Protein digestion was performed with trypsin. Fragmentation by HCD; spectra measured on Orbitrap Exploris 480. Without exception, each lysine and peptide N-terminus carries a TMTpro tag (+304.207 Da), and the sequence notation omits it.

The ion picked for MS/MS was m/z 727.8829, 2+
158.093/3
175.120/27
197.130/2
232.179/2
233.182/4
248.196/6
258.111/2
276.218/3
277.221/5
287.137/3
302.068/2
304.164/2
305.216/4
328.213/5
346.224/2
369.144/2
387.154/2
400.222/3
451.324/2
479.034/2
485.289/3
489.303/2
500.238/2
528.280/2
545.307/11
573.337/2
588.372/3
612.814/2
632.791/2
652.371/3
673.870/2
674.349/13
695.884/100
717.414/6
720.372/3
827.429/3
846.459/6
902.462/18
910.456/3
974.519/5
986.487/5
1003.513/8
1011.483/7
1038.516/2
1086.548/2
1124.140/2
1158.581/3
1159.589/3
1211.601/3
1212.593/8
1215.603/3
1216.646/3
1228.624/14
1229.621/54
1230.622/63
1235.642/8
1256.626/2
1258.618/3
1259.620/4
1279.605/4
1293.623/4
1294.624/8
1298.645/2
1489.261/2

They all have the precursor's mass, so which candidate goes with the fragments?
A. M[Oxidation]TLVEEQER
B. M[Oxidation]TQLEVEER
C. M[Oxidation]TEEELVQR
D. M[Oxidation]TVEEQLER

M[Oxidation]TVEEQLER, labeled D.

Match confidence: 99%
Matched peaks:
y1 175.120
y2 304.164
y4 545.307
y5 674.349
y7 902.462
y8 1003.513
b3 652.371
b5 910.456
b6 1038.516
y1-NH3 158.093
y2-NH3 287.137
y3-NH3 400.222
y4-NH3 528.280
y8-NH3 986.487
b2-CH4SO 489.303
b3-CH4SO 588.372
b4-CH4SO 717.414
b5-CH4SO 846.459
b6-CH4SO 974.519
b8-CH4SO 1216.646
p-CH4SO^2+ 695.884
int(EEQ-H2O) 369.144
int(EEQ) 387.154
int(EEQL) 500.238
cleaved tag 305.216